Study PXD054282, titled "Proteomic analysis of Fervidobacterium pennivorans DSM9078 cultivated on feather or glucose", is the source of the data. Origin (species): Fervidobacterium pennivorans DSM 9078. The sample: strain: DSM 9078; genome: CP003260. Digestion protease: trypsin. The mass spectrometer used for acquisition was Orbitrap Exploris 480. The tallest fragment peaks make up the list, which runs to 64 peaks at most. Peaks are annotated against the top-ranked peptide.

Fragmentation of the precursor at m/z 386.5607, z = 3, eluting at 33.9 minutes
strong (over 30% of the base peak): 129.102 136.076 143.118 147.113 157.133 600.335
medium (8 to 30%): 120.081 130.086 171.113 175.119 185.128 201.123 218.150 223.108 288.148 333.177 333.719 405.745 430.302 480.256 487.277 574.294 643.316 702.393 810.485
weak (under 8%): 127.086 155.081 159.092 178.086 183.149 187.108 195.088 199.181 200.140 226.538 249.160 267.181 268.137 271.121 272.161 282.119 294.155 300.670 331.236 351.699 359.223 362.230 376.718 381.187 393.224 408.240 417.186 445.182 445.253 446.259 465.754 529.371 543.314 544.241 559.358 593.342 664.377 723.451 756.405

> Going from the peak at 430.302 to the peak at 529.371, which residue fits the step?
Gap 99.069: valine (V), residue mass 99.068.

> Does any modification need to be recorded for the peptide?
No, nothing to report.

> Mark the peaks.
147.113 → y1+
218.150 → y2+
331.236 → y3+
430.302 → y4+
529.371 → y5+
333.719 → y6++
723.451 → y7+
362.230 → y7++
810.485 → y8+
405.745 → y8++
487.277 → y9++
185.128 → b2+
129.102 → y1-H2O+
130.086 → y1-NH3+
200.140 → y2-H2O+
201.123 → y2-NH3+
157.133 → a2+
195.088 → int. GH
282.119 → int. SGH
294.155 → int. GHV
381.187 → int. SGHV
393.224 → int. GHVV
445.182 → int. YSGH
136.076 → Imm-Y

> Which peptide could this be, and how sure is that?
1) AIYSGHVVLAK [secure]

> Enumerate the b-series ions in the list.
b2.

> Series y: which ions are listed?
y1, y2, y3, y4, y5, y6, y7, y8 and y9.

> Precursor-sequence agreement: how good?
The calculated m/z equals 386.5608; accordingly, the error equals -0.1 ppm.